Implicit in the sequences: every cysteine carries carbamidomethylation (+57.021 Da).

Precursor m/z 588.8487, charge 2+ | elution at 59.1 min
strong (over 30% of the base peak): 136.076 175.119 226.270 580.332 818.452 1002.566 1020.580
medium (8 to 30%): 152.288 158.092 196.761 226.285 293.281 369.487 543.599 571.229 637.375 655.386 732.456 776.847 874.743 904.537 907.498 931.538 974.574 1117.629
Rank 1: RLGGALSYLAR (0.99)
PTMs: none
Molecular formula: C52H89N17O14
Matched intensity: 66%
Bonds covered: 6 of 10
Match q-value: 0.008
Protein's organism: Chlamydomonas reinhardtii
Precursor neutral mass: 1175.683 Da
Residues the ladder does not order: G3-S7
Assigned peaks:
precursor-NH3++ 580.332
y1 175.119
y10 1020.580
b10 1002.566
b8 818.452
imm. Y 136.076
y9 907.498
a10 974.574
b7 655.386
b9 931.538
y1-NH3 158.092
b7-H2O 637.375

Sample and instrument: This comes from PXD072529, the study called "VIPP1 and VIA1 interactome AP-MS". The study's record names Synechocystis sp. PCC 6803 and Chlamydomonas reinhardtii. Sample details: extract: co-immunoprecipitation eluate, in-gel trypsin digest. Protease used: trypsin. The experiment used HCD for fragmentation.